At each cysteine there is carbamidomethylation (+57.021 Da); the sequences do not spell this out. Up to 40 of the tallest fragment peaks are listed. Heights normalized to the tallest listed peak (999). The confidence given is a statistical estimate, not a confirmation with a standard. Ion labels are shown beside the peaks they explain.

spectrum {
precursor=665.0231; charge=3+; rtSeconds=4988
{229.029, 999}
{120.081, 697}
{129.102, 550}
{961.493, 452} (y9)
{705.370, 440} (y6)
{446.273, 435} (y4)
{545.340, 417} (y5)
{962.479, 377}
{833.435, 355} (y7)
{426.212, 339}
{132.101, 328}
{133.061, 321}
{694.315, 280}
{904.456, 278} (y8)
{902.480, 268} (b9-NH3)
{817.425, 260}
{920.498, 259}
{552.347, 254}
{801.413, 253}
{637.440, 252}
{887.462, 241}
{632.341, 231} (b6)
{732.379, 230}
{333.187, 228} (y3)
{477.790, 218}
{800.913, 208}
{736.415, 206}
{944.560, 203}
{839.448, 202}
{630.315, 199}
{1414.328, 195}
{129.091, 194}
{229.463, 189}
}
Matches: {"KGMTTLLSSLGAQCVIASR": "probable"}
Monoisotopic mass: 1992.0496 Da | Mass error: -1.1 ppm | Share of listed intensity explained: 29% | Cleavages seen: 8 of 18 | Measured neutral mass: 1992.047 Da

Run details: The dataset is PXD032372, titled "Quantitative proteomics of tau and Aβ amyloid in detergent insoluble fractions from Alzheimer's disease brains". organism=Homo sapiens. 1% sarkosyl extraction of frontal cortex, 100,000g pellet, trypsin or Lys-N digestion, stable isotope labelled standards, label-free LC-MS/MS on Orbitrap. Experimental condition: material: frontal cortex; clinical group: Alzheimer's disease. The peptides come from proteins digested with Lys-N. Acquisition details: instrument Orbitrap Eclipse, fragmentation HCD.